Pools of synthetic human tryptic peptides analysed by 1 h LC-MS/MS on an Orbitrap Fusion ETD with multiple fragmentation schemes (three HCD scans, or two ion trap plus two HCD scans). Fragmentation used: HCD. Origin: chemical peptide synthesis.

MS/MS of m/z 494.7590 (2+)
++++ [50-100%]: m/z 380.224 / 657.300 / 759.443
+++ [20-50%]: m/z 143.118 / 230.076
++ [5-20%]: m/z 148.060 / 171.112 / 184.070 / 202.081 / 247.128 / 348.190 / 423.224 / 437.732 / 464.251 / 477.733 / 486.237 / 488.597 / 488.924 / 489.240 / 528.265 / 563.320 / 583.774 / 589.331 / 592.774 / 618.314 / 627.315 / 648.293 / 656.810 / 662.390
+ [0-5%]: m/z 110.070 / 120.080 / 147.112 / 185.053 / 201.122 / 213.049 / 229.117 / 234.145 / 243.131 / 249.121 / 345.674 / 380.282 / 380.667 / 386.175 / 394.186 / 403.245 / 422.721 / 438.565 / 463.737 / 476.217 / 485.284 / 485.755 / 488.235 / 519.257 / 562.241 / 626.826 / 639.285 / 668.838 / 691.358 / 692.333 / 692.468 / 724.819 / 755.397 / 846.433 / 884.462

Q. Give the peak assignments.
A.
147.112 → y1+
202.081 → a2+
213.049 → b2-NH3+
230.076 → b2+
234.145 → y2+
380.224 → y7++
437.732 → y8++
464.251 → y4+
485.755 → prec-H2O++
563.320 → y5+
639.285 → b6-NH3+
662.390 → y6+
759.443 → y7+

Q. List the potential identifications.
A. NDPVVMVSK [confident]

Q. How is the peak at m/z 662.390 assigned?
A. It is y6+ at m/z 662.390: the last 6 residues (VVMVSK), charge 1+.

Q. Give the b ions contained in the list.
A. b2.

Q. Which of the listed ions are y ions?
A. y1, y2, y4, y5, y6, y7 and y8.